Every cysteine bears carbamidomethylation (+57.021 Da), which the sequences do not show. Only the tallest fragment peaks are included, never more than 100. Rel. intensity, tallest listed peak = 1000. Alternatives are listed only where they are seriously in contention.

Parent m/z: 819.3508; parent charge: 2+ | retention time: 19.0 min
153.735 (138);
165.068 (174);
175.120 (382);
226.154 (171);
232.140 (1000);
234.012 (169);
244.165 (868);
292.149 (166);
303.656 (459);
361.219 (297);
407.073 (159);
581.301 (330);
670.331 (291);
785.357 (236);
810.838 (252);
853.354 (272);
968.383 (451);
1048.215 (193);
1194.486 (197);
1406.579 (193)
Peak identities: y1 = 175.120 | y2 = 232.140 | y6 = 670.331 | y7 = 785.357 | y10 = 1194.486 | b7 = 853.354 | b8 = 968.383 | b12 = 1406.579 | parent-NH3++ = 810.838
Possible sequences:
1) SRAEMYDDVHSDGR (prob. 90%)
Mass error: -1.8 ppm
Explained intensity: 51%
Bond coverage: 5 of 13

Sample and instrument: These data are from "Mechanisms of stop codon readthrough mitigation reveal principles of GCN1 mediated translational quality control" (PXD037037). The study covers Caenorhabditis elegans and Homo sapiens. Digested with trypsin. Precursors were fragmented using HCD; instrument: Q Exactive HF.